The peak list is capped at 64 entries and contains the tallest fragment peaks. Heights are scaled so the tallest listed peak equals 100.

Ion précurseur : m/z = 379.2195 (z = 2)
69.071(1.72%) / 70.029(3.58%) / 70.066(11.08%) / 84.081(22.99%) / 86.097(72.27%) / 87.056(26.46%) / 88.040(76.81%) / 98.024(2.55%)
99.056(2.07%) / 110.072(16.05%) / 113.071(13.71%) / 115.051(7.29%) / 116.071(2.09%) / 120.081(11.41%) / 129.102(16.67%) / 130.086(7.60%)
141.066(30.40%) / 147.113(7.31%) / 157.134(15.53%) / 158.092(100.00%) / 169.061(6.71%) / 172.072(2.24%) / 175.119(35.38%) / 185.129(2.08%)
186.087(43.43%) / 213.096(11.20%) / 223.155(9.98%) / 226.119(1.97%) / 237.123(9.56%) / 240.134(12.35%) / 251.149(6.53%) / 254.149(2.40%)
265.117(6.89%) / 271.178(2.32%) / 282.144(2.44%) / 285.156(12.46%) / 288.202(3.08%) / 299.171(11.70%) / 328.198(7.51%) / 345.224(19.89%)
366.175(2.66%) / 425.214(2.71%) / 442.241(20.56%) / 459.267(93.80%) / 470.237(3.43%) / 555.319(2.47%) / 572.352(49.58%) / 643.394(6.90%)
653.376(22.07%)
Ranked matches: {"NAINGIR": "99%"}
Modified residues: none
Precursor mass error: +0.3 ppm
Matched intensity: 62%
Backbone bonds with an ion: 6 of 6
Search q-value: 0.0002
Residues whose order the peaks leave open: none
Peak annotations: a2 at 158.092 | y4 at 459.267 | imm. L/I at 86.097 | y5 at 572.352 | b2 at 186.087 | y1 at 175.119 | a1 at 87.056 | y4-NH3 at 442.241 | y3 at 345.224 | internal AI-CO at 157.134 | internal ING at 285.156 | b3 at 299.171 | y3-NH3 at 328.198 | y6 at 643.394 | b2-NH3 at 169.061 | b5 at 470.237 | y2 at 288.202 | b3-NH3 at 282.144 | a3 at 271.178 | internal NG at 172.072 | internal AI at 185.129

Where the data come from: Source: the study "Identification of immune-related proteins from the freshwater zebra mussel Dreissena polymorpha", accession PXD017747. The sample analysed here came from Dreissena polymorpha. The enzyme used for digestion was trypsin. Run on Q Exactive HF.